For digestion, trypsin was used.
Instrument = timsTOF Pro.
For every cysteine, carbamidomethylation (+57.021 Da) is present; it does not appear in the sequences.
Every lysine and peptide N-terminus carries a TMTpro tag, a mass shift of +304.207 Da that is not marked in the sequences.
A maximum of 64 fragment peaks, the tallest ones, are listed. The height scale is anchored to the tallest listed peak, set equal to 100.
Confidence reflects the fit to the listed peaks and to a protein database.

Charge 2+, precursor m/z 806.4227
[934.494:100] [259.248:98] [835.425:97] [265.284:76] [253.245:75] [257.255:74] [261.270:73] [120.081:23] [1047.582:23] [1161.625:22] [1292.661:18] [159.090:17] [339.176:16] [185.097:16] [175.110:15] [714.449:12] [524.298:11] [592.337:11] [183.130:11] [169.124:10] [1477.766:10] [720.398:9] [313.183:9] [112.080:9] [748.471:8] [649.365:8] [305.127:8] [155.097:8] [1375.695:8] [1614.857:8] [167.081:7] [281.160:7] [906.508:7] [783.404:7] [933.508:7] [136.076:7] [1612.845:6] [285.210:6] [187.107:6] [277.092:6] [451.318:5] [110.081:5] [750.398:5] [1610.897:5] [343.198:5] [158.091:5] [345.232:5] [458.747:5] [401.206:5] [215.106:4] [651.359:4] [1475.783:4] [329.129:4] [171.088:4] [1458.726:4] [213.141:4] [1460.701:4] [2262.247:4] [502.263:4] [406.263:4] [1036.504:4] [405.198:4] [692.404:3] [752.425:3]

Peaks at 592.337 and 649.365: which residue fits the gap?
It works out to 57.028, which fits glycine (G) (residue mass 57.021).

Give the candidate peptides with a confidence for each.
TWGADVINMTTV, probability 0.99

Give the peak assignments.
934.494 b6, 835.425 b5, 1047.582 b7, 1161.625 b8, 1292.661 b9, 159.090 W immonium, 592.337 b2, 720.398 b4, 649.365 b3, 1375.695 b10-H2O, 406.263 b1, 692.404 a4